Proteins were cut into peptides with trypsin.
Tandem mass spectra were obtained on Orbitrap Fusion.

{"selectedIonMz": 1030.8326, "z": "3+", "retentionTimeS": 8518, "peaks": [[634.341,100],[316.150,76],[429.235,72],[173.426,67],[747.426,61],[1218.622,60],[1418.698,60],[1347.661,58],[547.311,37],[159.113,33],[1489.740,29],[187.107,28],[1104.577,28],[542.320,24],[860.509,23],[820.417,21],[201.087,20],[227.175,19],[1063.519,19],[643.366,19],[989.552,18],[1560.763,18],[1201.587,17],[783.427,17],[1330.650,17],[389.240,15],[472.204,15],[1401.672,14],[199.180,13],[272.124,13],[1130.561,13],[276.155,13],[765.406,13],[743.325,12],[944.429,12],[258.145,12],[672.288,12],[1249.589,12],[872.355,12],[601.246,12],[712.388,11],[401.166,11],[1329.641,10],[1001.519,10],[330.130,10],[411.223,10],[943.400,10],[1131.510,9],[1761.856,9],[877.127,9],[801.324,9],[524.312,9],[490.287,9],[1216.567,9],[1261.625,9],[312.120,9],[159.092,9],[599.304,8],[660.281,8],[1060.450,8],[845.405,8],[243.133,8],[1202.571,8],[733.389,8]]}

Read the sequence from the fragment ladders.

Given a precursor m/z of 1030.8326 and a charge of 3+, the neutral mass equals 3089.476 Da.

y ladder, starting at 19.018 for water plus a proton, read from the C-terminus:
y2 276.155: +257.137 = a gap, perhaps E + K, or R + T
y3 389.240: +113.085 = L/I
y4 490.287: +101.047 = T
y5 547.311: +57.024 = G
y6 634.341: +87.030 = S
y7 747.426: +113.085 = L/I
y8 860.509: +113.083 = L/I
y9 989.552: +129.043 = E
y10 1104.577: +115.025 = D
y11 1218.622: +114.045 = N
y12 1347.661: +129.039 = E
y13 1418.698: +71.037 = A
y14 1489.740: +71.042 = A
y15 1560.763: +71.023 = A
From the final y ion to the full peptide (MH+): 1529.72 = a gap (residues unknown)

b-ion series, N-terminus onward, starting at 1.007 (a proton):
b2 187.107: +186.100 = a gap, perhaps S + V
b3 316.150: +129.043 = E
b4 429.235: +113.085 = L/I
b5 542.320: +113.085 = L/I
b6 643.366: +101.046 = T
b? 1001.519: +358.153 = a gap (residues unknown)
b? 1130.561: +129.042 = E
b? 1201.587: +71.026 = A
b? 1401.672: +200.085 = a gap, perhaps A + E

From b 1401.672, y 1560.763 and the neutral mass: 129.06 = E

Together the steps give <gap 186.100>ELLT<gap 358.153>EA<gap 200.085>EAAAENDELLSGTL<gap 257.137>, with each open stretch written as its mass. Mass does not tell L from I, so L stands for either.

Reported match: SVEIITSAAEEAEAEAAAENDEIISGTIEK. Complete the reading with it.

186.100: SV, 186.100 by calculation
358.153: SAAE, 358.149 by calculation
200.085: EA, 200.080 by calculation
257.137: EK, 257.138 by calculation
Calculated mass 3089.478 Da; observed 3089.476 Da.

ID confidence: 0.99
Peak identities: y6 634.341 | b3 316.150 | b4 429.235 | y7 747.426 | y11 1218.622 | y13 1418.698 | y12 1347.661 | y5 547.311 | a2 159.113 | y14 1489.740 | b2 187.107 | y10 1104.577 | b5 542.320 | y8 860.509 | internal AE 201.087 | internal II 227.175 | b6 643.366 | y9 989.552 | y15 1560.763 | b12 1201.587 | b8-H2O 783.427 | b13 1330.650 | y3 389.240 | internal NDEI 472.204 | b14 1401.672 | internal II-CO 199.180 | internal AAE 272.124 | b11 1130.561 | y2 276.155 | y2-H2O 258.145 | b7-H2O 712.388 | internal AAEE 401.166 | y12-H2O 1329.641 | b10 1001.519 | internal AEE 330.130 | b4-H2O 411.223 | b5-H2O 524.312 | y4 490.287 | internal AEE-H2O 312.120 | y16++ 845.405 | internal EI 243.133